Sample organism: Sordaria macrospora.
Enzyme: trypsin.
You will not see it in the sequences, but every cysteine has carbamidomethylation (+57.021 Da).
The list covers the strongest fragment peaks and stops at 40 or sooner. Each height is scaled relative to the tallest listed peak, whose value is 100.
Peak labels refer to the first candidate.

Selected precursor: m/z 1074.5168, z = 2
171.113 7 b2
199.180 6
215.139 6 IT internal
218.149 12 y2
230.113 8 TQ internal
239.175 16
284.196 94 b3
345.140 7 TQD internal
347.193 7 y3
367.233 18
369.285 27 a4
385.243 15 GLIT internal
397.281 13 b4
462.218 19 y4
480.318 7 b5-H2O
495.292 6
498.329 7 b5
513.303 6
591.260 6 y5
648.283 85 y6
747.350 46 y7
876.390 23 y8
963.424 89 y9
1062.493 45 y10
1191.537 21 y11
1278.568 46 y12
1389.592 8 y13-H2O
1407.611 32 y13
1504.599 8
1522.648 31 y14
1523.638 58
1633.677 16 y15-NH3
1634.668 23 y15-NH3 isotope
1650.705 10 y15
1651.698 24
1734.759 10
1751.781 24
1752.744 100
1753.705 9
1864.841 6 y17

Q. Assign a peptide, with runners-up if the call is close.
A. LGLITQDESEVSEVGEDEAK 0.99

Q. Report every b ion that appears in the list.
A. b2, b3, b4 and b5.

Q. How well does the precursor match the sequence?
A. The calculated value is m/z 1074.5132, and the resulting error is +3.4 ppm.

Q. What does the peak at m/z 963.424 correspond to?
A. m/z 963.424 is assigned as y9, that is, the last 9 residues (SEVGEDEAK), charge 1+.

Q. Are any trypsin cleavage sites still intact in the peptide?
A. Zero.